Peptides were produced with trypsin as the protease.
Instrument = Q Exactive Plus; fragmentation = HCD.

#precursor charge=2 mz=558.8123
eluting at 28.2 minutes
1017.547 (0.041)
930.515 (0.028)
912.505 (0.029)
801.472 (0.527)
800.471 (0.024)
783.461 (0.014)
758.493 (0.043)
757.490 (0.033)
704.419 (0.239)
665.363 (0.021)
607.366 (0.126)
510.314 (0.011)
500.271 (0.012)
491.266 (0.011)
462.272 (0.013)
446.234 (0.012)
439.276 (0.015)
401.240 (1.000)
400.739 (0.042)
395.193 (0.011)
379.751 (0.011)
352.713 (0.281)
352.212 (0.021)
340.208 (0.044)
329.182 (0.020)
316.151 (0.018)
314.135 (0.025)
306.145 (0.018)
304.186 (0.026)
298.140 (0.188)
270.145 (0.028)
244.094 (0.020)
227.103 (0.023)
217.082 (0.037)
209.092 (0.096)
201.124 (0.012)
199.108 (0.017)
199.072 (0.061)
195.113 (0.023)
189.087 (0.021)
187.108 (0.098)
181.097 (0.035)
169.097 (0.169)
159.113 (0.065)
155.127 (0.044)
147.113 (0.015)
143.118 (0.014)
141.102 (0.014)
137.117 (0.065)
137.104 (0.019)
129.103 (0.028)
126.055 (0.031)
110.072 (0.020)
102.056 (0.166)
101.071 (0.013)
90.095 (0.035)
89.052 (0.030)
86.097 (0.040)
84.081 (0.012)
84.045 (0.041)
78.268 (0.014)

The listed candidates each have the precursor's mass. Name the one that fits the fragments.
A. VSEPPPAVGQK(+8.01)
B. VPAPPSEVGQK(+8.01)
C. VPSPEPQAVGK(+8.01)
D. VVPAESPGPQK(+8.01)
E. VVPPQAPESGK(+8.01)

A.

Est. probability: 0.99
Interpreted peaks:
401.240,y8²⁺
801.472,y8
352.713,y7²⁺
704.419,y7
298.140,b3-H2O
169.097,b2-H2O
102.056,imm. E
607.366,y6
187.108,b2
209.092,EP-H2O internal
159.113,a2
137.117,y1-H2O
199.072,SE-H2O internal
155.127,y1
340.208,y3
1017.547,y10
84.045,imm. E-H2O
217.082,SE internal
912.505,y9-H2O
930.515,y9
304.186,y6²⁺
314.135,SEP internal
195.113,PP internal
227.103,EP internal
189.087,SE-CO internal
316.151,b3
199.108,EP-CO internal
439.276,y4
462.272,PPPAV internal
101.071,imm. Q
500.271,y10-H2O²⁺
395.193,b4-H2O
510.314,y5